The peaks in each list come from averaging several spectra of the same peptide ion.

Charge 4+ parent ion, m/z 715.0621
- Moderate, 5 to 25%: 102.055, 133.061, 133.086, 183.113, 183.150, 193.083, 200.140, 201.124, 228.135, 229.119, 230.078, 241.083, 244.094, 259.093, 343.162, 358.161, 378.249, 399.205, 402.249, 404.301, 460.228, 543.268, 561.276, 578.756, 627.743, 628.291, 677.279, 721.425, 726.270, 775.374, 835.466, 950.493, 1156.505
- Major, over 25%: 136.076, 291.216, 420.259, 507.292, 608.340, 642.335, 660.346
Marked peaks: 291.22: y1, 420.26: y2, 507.29: y3, 608.34: y4, 721.43: y5, 835.47: y6, 950.49: y7, 460.23: b3, 561.28: b4, 660.35: b5, 775.37: b6, 402.25: y2-H2O, 543.27: b4-H2O, 642.34: b5-H2O, 183.11: int(TV-H2O), 200.14: int(NL-CO), 201.12: int(TV), 228.14: int(NL), 229.12: int(VE), 230.08: int(DN), 241.08: int(EE-H2O), 244.09: int(EN), 259.09: int(EE), 343.16: int(ENV), 358.16: int(VEE), 102.06: immonium E
Top hit: [iTRAQ4plex]-NSNTVDS[Phospho]S[Phospho]ENVEEVVDNLTSEK[iTRAQ4plex] - confident
Molecular formula: C104[13C]6H183N29[15N]2O53P2; Calculated mass: 2856.2195 Da; Bond coverage: 11 of 21

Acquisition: Origin (species): Plasmodium falciparum. Fragmentation type: HCD.